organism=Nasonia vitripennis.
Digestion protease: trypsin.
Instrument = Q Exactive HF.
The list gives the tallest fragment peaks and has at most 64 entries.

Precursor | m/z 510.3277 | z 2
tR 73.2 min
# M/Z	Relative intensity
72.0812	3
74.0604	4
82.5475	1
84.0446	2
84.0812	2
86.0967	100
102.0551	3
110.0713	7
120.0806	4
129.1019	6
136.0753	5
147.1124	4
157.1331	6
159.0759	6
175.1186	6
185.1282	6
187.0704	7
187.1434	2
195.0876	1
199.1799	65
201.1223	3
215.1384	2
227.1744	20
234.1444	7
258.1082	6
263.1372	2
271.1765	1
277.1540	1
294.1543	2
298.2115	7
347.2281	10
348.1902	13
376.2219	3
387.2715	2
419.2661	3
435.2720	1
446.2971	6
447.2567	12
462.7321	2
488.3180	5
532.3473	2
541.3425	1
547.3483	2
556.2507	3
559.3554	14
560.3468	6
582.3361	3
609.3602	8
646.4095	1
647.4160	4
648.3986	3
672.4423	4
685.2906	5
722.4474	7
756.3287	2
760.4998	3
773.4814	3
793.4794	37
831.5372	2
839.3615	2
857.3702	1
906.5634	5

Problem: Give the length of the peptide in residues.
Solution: It contains 9 residues.

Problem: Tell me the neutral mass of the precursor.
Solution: 1018.641 Da, where the mass equals 2 times (m/z − 1.00728).

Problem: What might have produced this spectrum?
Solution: {"IIALYVLSK": "99%"}

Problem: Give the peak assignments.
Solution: 147.11 y1, 234.14 y2, 347.23 y3, 446.30 y4, 609.36 y5, 722.45 y6, 793.48 y7, 906.56 y8, 227.17 b2, 298.21 b3, 129.10 y1-H2O, 215.14 y4-NH3++, 199.18 a2, 157.13 int(IA-CO), 185.13 int(IA), 201.12 int(LS), 263.14 int(YV), 277.15 int(LY), 348.19 int(ALY), 376.22 int(LYV), 447.26 int(ALYV), 72.08 Imm-V, 84.08 Imm-K-NH3, 86.10 Imm-L/I, 136.08 Imm-Y

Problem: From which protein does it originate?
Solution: Protein ROP (100119538, A0A7M7LJ98), residues 408 to 416.

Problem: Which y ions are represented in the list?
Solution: y1, y2, y3, y4, y5, y6, y7 and y8.

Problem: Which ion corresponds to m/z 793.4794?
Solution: mz=793.4794; ion=y7; description=the last 7 residues (ALYVLSK), charge 1+